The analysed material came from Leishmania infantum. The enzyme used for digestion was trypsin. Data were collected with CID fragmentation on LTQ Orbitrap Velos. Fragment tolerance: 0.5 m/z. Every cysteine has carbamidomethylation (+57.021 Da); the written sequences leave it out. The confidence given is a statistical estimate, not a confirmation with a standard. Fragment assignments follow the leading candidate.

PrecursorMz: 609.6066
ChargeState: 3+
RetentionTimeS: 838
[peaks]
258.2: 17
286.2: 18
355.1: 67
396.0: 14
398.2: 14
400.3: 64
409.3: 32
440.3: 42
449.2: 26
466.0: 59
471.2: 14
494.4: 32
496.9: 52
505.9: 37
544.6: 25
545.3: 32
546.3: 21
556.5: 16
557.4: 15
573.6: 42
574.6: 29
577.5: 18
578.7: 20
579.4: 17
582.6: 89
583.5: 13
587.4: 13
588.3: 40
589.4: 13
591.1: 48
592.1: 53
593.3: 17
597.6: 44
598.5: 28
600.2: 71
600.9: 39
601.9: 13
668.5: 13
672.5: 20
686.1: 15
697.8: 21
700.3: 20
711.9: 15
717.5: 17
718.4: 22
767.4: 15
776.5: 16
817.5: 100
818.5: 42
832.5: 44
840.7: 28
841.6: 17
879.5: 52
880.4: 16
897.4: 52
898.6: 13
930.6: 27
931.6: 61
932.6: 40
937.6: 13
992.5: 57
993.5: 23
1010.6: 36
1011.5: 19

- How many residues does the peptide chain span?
  16 residues long.

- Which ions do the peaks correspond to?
  y2-H2O	258.2
b3	400.3
b7++	409.3
y8++	449.2
b8++	466.0
b9++	494.4
y9++	505.9
y5	579.4
b12++	668.5
y12++	686.1
b13++	711.9
b6	718.4
b14-H2O++	767.4
b14++	776.5
b7	817.5
b7 isotope	818.5
y8	897.4
y8 isotope	898.6
b8	930.6
y9	1010.6
y9 isotope	1011.5

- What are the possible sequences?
  HVYGCTVIGTCSSEEK [high]